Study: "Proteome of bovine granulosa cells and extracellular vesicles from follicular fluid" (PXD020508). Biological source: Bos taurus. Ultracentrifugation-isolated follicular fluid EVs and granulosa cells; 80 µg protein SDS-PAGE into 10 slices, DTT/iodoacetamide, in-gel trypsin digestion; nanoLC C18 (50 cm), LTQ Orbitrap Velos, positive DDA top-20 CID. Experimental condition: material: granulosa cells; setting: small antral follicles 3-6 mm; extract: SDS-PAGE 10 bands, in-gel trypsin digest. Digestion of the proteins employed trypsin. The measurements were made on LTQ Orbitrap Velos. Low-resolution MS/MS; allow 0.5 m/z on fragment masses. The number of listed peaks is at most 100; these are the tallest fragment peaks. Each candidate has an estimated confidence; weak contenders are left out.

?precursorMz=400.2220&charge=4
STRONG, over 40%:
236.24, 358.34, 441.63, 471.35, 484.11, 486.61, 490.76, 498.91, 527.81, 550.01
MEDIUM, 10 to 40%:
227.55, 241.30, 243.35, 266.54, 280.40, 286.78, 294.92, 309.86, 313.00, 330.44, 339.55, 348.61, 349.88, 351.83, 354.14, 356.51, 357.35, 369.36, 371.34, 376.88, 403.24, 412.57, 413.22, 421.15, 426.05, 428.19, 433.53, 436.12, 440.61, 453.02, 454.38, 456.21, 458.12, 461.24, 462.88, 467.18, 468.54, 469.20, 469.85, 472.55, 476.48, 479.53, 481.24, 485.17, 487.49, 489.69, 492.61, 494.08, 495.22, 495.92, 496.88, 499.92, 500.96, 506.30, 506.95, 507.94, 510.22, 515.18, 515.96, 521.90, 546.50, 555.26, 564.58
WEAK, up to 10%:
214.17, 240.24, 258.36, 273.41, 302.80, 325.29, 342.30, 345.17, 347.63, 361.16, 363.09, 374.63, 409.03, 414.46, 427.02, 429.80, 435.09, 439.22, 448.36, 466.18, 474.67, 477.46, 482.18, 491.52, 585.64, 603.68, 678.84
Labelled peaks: 358.34 = b(8)(2+), 357.35 = b(4), 585.64 = y(5)
Peptide matches: {"AEVGEDGGARALLALR": "90%"}
Formula: C67H116N22O23
Monoisotopic mass: 1596.8584 Da
Explained intensity: 7%
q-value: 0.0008
Species: Bos taurus